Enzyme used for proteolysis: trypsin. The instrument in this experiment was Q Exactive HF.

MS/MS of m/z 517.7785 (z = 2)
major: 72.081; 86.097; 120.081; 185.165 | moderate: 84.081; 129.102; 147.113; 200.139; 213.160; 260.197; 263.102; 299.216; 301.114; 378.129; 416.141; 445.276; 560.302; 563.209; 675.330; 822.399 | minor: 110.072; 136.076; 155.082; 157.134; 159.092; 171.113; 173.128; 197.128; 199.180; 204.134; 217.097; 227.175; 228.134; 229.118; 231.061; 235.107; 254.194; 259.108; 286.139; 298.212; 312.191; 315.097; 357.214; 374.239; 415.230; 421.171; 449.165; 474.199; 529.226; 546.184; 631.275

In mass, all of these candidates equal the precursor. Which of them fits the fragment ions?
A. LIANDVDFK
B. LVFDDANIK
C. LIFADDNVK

B: LVFDDANIK. b and y ions matched to peaks: 3 for A, 8 for B and 6 for C.

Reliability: firm
Identified fragments: imm. V 72.081 | imm. K-NH3 84.081 | imm. L/I 86.097 | imm. F 120.081 | y1-H2O+ 129.102 | y1+ 147.113 | a2+ 185.165 | internal-NI-CO 200.139 | b2+ 213.160 | internal-NI 228.134 | internal-DD 231.061 | internal-FD-CO 235.107 | y2+ 260.197 | internal-FD 263.102 | internal-DAN 301.114 | y3-NH3+ 357.214 | y3+ 374.239 | internal-FDD 378.129 | internal-DDAN 416.141 | y4+ 445.276 | internal-FDDA 449.165 | y5+ 560.302 | y6+ 675.330 | y7+ 822.399